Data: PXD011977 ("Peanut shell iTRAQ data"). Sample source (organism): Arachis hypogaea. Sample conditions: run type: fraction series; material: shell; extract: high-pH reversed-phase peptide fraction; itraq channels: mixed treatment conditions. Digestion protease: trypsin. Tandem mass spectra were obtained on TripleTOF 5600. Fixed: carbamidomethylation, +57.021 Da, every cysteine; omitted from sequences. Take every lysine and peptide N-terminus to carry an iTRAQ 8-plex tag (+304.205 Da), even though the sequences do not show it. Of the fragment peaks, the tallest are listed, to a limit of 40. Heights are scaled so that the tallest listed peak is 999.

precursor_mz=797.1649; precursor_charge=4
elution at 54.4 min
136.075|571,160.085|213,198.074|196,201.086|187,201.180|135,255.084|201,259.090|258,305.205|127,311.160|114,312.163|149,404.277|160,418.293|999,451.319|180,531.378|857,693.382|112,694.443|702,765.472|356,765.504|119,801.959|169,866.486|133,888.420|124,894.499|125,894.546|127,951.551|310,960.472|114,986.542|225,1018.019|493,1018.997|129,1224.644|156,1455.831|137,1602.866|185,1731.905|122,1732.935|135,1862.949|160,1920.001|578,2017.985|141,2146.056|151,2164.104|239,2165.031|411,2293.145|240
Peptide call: LIYAEGAEN[+0.9840]GMEFTIVRPFNWIGPR
Est. probability: 95%
Modified residues: deamidation on N9
Error: -0.5 ppm
Explained intensity: 66%
Taxon: Arachis hypogaea
Neutral mass: 3184.630 Da
Order not shown by the fragments: E5-G6, T14-R25
Explained peaks: imm(Y) (136.08), int AE (201.09), y3-NH3 (312.16), b1 (418.29), b2 (531.38), b3 (694.44), b4 (765.47), y13++ (801.96), y14++ (866.49), b6 (951.55), y17++ (1018.02), y10-NH3 (1224.64), y12 (1455.83), y13 (1602.87), y14 (1731.91), y15 (1862.95), y16 (1920.00), y17-NH3 (2017.99), y18-H2O (2146.06), y18 (2164.10)